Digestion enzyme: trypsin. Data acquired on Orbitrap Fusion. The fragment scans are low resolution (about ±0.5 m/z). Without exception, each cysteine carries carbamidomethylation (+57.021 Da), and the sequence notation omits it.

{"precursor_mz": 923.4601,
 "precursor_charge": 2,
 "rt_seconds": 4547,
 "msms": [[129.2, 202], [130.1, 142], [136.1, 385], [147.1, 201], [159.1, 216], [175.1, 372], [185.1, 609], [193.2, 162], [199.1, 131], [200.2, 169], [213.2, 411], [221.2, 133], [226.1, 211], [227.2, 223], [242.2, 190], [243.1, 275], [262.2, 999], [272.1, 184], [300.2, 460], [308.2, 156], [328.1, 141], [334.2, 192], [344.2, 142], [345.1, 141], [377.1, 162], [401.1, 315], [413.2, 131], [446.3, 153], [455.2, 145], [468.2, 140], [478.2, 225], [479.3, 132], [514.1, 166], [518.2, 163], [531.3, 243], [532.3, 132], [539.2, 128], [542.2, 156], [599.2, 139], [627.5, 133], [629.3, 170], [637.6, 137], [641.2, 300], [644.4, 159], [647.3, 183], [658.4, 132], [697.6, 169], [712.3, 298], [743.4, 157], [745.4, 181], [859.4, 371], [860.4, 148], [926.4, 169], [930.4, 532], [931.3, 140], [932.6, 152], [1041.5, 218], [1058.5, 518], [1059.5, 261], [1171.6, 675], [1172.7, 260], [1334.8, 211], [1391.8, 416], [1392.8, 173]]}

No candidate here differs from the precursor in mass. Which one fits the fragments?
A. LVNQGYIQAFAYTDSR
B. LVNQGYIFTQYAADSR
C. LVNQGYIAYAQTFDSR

A, that is, LVNQGYIQAFAYTDSR.

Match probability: 99%
Ion assignments:
- 175.1: y(1)
- 262.2: y(2)
- 377.1: y(3)
- 478.2: y(4)
- 641.2: y(5)
- 712.3: y(6)
- 859.4: y(7)
- 930.4: y(8)
- 1058.5: y(9)
- 1171.6: y(10)
- 1334.8: y(11)
- 1391.8: y(12)
- 213.2: b(2)
- 455.2: b(4)
- 1041.5: y(9)-NH3
- 658.4: b(6)-NH3
- 185.1: a(2)
- 647.3: a(6)
- 136.1: Y immonium
- 860.4: y(7) M+1
- 931.3: y(8) M+1
- 1059.5: y(9) M+1
- 1172.7: y(10) M+1
- 1392.8: y(12) M+1